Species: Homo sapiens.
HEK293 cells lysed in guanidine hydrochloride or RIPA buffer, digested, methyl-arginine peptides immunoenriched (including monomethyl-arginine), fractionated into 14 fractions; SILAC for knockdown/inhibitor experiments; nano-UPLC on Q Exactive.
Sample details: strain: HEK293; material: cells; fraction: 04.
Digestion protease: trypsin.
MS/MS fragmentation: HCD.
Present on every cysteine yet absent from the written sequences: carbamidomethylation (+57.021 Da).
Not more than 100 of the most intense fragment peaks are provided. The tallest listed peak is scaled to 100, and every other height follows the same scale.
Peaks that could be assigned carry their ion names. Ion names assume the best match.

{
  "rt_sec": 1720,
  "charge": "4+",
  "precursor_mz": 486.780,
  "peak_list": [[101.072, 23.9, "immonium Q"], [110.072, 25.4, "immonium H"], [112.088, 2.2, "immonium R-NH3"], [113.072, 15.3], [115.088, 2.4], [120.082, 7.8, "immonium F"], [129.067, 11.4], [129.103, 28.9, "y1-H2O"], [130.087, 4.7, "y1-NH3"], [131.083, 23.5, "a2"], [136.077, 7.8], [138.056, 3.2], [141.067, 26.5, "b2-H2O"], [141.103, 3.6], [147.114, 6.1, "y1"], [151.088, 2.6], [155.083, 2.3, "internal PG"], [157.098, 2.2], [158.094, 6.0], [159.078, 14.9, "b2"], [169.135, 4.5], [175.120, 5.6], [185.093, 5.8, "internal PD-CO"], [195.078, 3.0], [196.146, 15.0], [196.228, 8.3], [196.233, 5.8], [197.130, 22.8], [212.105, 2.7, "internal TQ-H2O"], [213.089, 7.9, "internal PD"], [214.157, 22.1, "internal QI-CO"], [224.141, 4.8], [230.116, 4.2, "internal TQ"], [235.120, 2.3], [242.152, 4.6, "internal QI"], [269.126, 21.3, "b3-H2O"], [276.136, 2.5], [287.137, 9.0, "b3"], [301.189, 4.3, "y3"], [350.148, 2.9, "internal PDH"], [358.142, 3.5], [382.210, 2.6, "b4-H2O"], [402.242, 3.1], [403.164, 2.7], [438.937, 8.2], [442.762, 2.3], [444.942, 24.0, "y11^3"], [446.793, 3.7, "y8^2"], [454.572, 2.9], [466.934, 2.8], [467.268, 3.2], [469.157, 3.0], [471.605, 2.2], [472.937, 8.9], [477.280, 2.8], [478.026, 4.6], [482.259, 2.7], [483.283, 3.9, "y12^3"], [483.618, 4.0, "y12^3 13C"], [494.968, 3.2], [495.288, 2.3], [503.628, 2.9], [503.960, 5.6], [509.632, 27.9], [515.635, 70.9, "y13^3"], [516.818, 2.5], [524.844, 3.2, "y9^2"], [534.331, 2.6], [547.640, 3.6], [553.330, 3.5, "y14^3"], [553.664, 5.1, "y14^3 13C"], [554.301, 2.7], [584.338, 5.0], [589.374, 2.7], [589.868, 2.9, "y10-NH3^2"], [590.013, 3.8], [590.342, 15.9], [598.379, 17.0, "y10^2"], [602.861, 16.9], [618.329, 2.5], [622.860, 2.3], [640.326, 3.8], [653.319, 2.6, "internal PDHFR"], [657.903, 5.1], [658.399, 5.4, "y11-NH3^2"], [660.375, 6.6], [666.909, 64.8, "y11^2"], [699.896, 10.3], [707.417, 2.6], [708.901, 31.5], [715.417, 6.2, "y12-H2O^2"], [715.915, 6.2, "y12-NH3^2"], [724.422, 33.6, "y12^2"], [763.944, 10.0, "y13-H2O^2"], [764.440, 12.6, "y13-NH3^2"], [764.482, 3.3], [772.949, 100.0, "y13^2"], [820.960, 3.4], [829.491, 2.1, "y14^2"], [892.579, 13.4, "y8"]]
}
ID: GTQIPDHFRPPLRKPGK [0.90]
Modified residues: none; Monoisotopic mass: 1943.0853 Da; Protein: Probable fibrosin-1 (FBRS, Q9HAH7); Neutral mass: 1943.091 Da